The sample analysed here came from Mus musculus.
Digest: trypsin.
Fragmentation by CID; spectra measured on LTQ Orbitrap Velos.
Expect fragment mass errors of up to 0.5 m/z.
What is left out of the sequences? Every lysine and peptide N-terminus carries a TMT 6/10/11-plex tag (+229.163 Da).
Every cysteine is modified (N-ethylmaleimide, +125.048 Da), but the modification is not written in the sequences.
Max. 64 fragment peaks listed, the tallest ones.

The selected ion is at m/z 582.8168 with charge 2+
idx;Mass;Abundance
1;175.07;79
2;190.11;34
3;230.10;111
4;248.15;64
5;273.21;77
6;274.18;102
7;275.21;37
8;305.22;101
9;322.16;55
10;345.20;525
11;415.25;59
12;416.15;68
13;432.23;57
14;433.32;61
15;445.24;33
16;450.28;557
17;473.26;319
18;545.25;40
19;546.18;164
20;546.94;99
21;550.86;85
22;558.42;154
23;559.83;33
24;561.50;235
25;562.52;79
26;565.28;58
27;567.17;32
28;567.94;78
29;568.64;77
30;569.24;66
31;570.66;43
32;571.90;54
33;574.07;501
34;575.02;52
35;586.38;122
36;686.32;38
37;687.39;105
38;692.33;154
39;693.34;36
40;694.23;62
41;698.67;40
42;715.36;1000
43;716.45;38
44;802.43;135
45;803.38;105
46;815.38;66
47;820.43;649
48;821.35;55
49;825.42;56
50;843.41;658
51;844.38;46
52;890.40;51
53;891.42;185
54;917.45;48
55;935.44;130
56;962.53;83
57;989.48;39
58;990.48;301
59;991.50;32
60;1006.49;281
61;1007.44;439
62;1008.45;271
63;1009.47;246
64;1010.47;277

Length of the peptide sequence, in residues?
Length: 7 residues.

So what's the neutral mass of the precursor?
The value is 1163.619 Da, the product of (m/z − 1.00728) and 2.

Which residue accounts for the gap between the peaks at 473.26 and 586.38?
The match is leucine or isoleucine (L/I): gap 113.12, residue mass 113.08.

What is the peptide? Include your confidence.
DQLEQFR
Posterior probability: 0.99

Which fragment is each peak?
y1 = 175.07; y2 = 322.16; y3 = 450.28; y5 = 692.33; y6 = 820.43; b1 = 345.20; b2 = 473.26; b3 = 586.38; b4 = 715.36; b5 = 843.41; b6 = 990.48; y2-NH3 = 305.22; y3-H2O = 432.23; y6-H2O = 802.43; b3-NH3 = 569.24; b5-H2O = 825.42; a2 = 445.24; a3 = 558.42; a4 = 687.39; a6 = 962.53; precursor-H2O(2+) = 574.07; y5 iso1 = 693.34; b4 iso1 = 716.45; y6 iso1 = 821.35; b5 iso1 = 844.38; b6 iso1 = 991.50

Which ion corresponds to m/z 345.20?
That's b1 at m/z 345.20, in other words the first residue (D), charge 1+.

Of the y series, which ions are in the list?
y1, y2, y3, y5 and y6.

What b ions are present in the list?
b1, b2, b3, b4, b5 and b6.